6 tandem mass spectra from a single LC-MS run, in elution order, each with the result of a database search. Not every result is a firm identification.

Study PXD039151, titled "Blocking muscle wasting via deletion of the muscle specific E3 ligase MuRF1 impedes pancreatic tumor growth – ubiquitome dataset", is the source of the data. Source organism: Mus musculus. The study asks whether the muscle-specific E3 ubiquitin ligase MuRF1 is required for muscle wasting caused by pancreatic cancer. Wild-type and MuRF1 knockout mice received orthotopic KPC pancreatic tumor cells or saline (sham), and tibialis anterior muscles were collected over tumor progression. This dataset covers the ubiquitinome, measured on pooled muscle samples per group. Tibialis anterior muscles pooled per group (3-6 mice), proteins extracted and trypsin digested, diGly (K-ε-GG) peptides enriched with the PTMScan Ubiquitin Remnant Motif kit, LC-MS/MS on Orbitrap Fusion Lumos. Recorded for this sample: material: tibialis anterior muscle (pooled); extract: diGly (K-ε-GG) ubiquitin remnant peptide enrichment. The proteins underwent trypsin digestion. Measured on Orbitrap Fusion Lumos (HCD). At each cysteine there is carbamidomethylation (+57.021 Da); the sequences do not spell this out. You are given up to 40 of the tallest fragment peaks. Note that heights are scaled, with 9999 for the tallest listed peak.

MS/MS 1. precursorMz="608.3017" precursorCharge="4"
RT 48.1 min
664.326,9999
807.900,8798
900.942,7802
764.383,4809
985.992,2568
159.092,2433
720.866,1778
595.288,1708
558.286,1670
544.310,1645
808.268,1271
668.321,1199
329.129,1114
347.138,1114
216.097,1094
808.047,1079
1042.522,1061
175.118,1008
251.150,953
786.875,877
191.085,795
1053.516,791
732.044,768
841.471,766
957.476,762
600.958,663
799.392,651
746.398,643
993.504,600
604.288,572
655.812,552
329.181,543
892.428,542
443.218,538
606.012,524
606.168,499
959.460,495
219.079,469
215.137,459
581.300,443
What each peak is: 175.118 -> y1 +R | 959.460 -> y7 | 558.286 -> y8^2+ +R | 664.326 -> y10^2+ +PD | 443.218 -> y10^3+ | 720.866 -> y11^2+ +I | 764.383 -> y12^2+ +S | 807.900 -> y13^2+ +S | 900.942 -> y14^2+ +W | 600.958 -> y14^3+ | 957.476 -> y15^2+ +I | 985.992 -> y16^2+ +G | 1042.522 -> y17^2+ +L | 219.079 -> b2 +MS | 347.138 -> b3 +Q | 655.812 -> y10-NH3^2+ | 892.428 -> y14-NH3^2+ | 329.129 -> b3-H2O | 799.392 -> b7-NH3 | 191.085 -> a2 | 216.097 -> int SQ | 329.181 -> int SQL | 595.288 -> int PDRPE | 159.092 -> immonium W
Plausible peptides: {"MSQLGIWSSIPDRPEHFHHR": "99%"}
Mods: none
Molecular formula: C108H160N34O29S
Bonds covered: 12 of 19
Taxon: Mus musculus
Peptide ends: one end was not made by the enzyme
Residues whose order the peaks leave open: M1-S2, P11-D12, P14-H19

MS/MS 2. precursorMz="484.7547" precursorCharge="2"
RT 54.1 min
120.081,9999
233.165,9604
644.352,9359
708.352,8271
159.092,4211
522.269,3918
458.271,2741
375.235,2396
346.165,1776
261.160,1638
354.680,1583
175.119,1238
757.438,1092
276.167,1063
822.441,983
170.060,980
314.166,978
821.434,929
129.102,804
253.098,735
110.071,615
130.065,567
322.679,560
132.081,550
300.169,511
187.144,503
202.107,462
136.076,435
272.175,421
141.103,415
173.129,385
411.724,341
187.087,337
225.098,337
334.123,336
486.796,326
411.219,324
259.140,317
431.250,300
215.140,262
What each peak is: 175.119 -> y1 +R | 276.167 -> y2 +T | 375.235 -> y3 +V | 522.269 -> y4 +M[Oxidation] | 708.352 -> y5 +W | 354.680 -> y5^2+ | 821.434 -> y6 +L | 411.219 -> y6^2+ | 261.160 -> b2 +FL | 259.140 -> y2-NH3 | 458.271 -> y4-CH4SO | 644.352 -> y5-CH4SO | 322.679 -> y5-CH4SO^2+ | 346.165 -> y5-NH3^2+ | 757.438 -> y6-CH4SO | 233.165 -> a2 | 272.175 -> int LW-CO | 300.169 -> int LW | 334.123 -> int WM[Oxidation] | 120.081 -> immonium F | 159.092 -> immonium W | 411.724 -> y6^2+ isotope | 822.441 -> y6 isotope
Plausible peptides: {"FLWM[Oxidation]VTR": "99%"}
Mods: oxidation on M4
Molecular formula: C46H69N11O10S
Bonds covered: 6 of 6
Peptide ends: one end was not made by the enzyme
Residues whose order the peaks leave open: none

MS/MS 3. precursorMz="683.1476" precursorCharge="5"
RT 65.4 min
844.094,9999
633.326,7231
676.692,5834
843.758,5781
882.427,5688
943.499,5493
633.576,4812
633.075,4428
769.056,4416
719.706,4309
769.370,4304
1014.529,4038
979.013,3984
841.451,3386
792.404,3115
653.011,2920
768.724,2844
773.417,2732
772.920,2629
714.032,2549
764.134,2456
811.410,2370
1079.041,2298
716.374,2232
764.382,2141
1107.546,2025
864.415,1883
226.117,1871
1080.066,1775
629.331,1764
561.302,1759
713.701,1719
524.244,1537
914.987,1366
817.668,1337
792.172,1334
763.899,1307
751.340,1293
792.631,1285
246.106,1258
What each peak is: 716.374 -> y11^2+ | 772.920 -> y12^2+ +L | 841.451 -> y13^2+ +H | 561.302 -> y13^3+ | 914.987 -> y14^2+ +F | 943.499 -> y15^2+ +G | 629.331 -> y15^3+ | 979.013 -> y16^2+ +A | 653.011 -> y16^3+ | 1014.529 -> y17^2+ +A | 676.692 -> y17^3+ | 1079.041 -> y18^2+ +E | 719.706 -> y18^3+ | 768.724 -> y19^3+ +F | 792.404 -> y20^3+ +A | 811.410 -> y21^3+ +G | 843.758 -> y22^3+ +P | 246.106 -> b3 +SGT | 882.427 -> b9 | 1107.546 -> b12 +PGA | 751.340 -> b8-H2O | 864.415 -> b9-H2O | 226.117 -> int PGA | 769.056 -> y19^3+ isotope | 773.417 -> y12^2+ isotope | 844.094 -> y22^3+ isotope
Plausible peptides: {"SGTIGSHELPGAFEAAGFHLNEHLYSMIIRR at M+1": "90%"}
Mods: none
Molecular formula: C152H232N44O44S
Bonds covered: 13 of 30
Taxon: Mus musculus
Residues whose order the peaks leave open: S1-T3, I4-L9, N21-R31

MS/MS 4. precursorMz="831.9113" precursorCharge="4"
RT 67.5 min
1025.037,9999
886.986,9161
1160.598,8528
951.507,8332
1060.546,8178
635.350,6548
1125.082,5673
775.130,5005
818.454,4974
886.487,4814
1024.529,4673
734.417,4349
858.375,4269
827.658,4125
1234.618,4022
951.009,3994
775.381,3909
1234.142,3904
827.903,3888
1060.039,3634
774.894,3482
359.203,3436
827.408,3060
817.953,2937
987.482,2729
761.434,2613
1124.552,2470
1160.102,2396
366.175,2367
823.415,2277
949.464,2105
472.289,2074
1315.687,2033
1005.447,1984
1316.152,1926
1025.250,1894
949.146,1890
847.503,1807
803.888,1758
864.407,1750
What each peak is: 359.203 -> y3 +PSR | 472.289 -> y4 +I | 635.350 -> y5 +Y | 734.417 -> y6 +V | 847.503 -> y7 +L | 818.454 -> y14^2+ | 886.986 -> y15^2+ +H | 951.507 -> y16^2+ +E | 1025.037 -> y17^2+ +F | 1060.546 -> y18^2+ +A | 1125.082 -> y19^2+ +E | 1160.598 -> y20^2+ +A | 1234.142 -> y21^2+ +F | 949.146 -> y24^3+ +TNY | 366.175 -> b3 +LDH | 858.375 -> b7 | 1005.447 -> b8 +F | 864.407 -> b22^3+ | 827.408 -> p-H2O^4+ | 827.658 -> p-NH3^4+ | 827.903 -> p-NH3^4+ isotope
Plausible peptides: {"LDHNTNYFAEAFEHN[Deamidated]GRPYSLLVYIPSR": "70%", "LDHNTNYFAEAFEHNGRPYSLLVYIPSR at M+1": "10%"}
Taxon: Mus musculus

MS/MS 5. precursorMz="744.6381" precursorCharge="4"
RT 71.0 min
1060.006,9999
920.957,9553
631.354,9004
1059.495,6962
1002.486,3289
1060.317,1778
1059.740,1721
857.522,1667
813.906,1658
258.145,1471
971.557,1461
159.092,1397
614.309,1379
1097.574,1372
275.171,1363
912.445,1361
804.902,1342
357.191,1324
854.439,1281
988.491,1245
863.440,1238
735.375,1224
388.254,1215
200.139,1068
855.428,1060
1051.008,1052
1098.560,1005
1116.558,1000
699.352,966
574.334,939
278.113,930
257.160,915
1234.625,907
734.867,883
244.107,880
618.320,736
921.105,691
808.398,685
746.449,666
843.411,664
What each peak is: 275.171 -> y2 +QK | 388.254 -> y3 +L | 574.334 -> y4 +W | 631.354 -> y5 +G | 857.522 -> y7 +IL | 971.557 -> y8 +N | 1097.574 -> b10 | 1234.625 -> b11 +H | 699.352 -> b12^2+ +Y | 734.867 -> b13^2+ +A | 813.906 -> b15^2+ +GT | 863.440 -> b16^2+ +V | 920.957 -> b17^2+ +D | 614.309 -> b17^3+ | 1002.486 -> b18^2+ +Y | 1059.495 -> b19^2+ +N | 257.160 -> y2-H2O | 258.145 -> y2-NH3 | 804.902 -> b15-H2O^2+ | 854.439 -> b16-H2O^2+ | 912.445 -> b17-NH3^2+ | 1051.008 -> b19-NH3^2+ | 244.107 -> int GW | 278.113 -> int YN | 357.191 -> int LGW | 159.092 -> immonium W | 735.375 -> b13^2+ isotope | 1060.006 -> b19^2+ isotope
Plausible peptides: {"GKQEAHFSLVHYAGTVDYNILGWLQK at M+1": "99%"}
Mods: none
Molecular formula: C138H204N36O38
Bonds covered: 13 of 25
Taxon: Mus musculus
Residues whose order the peaks leave open: G1-V10, G14-T15, Q25-K26

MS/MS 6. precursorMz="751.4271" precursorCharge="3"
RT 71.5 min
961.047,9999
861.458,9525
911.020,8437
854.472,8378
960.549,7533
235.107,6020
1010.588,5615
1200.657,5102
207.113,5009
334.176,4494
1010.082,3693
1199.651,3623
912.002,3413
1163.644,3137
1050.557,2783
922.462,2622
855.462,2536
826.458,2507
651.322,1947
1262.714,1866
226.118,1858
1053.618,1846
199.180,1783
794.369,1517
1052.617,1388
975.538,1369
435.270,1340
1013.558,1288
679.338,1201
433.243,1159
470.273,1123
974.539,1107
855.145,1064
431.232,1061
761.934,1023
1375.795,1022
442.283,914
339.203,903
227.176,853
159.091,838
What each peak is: 651.322 -> y5 | 861.458 -> y7 +PI | 431.232 -> y7^2+ | 974.539 -> y8 +L | 1199.651 -> y10 +PQ | 227.176 -> b2 +LL | 470.273 -> b4 +GW | 1052.617 -> b9 | 761.934 -> y13-H2O^2+ | 826.458 -> y14-NH3^2+ | 975.538 -> y16-H2O^2+ | 199.180 -> a2 | 442.283 -> a4 | 339.203 -> int PQL | 159.091 -> immonium W | 1053.618 -> b9 isotope | 1200.657 -> y10 isotope
Plausible peptides: {"LLGWIQNKVPQLPITNFNR at M+1": "55%", "LLGWIQN[Deamidated]KVPQLPITNFNR": "15%", "LLGWIQ[Deamidated]NKVPQLPITNFNR": "10%"}